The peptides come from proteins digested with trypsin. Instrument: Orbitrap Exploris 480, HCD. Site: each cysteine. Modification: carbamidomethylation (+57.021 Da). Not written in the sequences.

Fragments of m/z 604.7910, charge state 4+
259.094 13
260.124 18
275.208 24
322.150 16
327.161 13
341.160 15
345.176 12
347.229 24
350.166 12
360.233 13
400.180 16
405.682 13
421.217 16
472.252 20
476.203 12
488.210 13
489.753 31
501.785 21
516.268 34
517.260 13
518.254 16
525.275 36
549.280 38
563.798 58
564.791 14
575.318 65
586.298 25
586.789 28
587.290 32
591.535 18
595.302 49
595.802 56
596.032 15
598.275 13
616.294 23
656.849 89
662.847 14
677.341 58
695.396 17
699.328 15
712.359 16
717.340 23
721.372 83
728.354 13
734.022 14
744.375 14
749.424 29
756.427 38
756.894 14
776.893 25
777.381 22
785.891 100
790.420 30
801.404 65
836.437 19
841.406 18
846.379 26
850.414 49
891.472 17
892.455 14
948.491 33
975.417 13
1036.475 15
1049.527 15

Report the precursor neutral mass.
The value is 2415.135 Da, the product of (m/z − 1.00728) and 4.

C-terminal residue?
Lysine, K.

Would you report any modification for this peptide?
None to report.

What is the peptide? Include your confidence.
TDKPSSTEEEYFAREEIEKK (secure, 99%)

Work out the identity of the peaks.
259.094	EE internal
275.208	y2
327.161	b3-H2O
345.176	b3
350.166	b7-H2O²⁺
488.210	b9²⁺
501.785	y8²⁺
575.318	y9²⁺
598.275	b6-H2O
616.294	b6
656.849	y10²⁺
699.328	b7-H2O
712.359	y11-H2O²⁺
717.340	b7
721.372	y11²⁺
734.022	y18³⁺
776.893	y12-H2O²⁺
777.381	y12-NH3²⁺
785.891	y12²⁺
841.406	y13-H2O²⁺
846.379	b8
850.414	y13²⁺
975.417	b9
Likely also present: SATGTLQQVM(ox)R, charge 2, m/z 604.31; its peaks: b3 260.124, y4 549.280, y5 677.341, y6 790.420, y7 891.472, y8 948.491